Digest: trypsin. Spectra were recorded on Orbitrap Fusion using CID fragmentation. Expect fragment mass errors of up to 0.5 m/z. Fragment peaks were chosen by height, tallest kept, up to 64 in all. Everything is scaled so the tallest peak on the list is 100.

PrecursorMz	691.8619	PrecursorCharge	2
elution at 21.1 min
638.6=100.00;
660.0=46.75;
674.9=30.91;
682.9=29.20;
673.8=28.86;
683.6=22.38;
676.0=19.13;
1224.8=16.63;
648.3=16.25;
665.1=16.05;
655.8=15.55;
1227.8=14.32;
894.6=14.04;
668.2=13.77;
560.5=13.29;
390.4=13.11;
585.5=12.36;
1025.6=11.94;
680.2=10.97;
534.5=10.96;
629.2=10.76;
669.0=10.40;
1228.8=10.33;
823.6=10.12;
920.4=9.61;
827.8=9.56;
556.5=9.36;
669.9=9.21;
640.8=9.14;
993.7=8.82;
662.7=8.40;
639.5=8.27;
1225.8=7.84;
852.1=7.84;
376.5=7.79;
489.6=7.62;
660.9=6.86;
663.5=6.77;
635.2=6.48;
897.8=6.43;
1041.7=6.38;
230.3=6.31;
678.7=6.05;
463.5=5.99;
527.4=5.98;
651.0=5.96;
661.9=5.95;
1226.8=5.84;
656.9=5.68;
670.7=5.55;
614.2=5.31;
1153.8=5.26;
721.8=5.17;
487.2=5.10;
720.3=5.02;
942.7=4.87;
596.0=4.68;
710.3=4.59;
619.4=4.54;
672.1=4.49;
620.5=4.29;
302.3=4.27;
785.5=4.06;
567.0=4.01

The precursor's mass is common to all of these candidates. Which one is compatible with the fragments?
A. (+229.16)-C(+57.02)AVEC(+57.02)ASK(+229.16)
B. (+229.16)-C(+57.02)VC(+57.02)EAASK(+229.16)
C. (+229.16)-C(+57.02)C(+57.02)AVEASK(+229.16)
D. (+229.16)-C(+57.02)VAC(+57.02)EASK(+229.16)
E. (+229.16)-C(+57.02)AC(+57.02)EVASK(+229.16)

D. The matched b and y ions number 8 for A, 8 for B, 8 for C, 12 for D and 6 for E.

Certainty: confident, 99%
Peak labels: [(376.5, "y_1"), (463.5, "y_2"), (534.5, "y_3"), (823.6, "y_5"), (894.6, "y_6"), (993.7, "y_7"), (390.4, "b_1"), (560.5, "b_3"), (720.3, "b_4"), (920.4, "b_6"), (682.9, "p-H2O++")]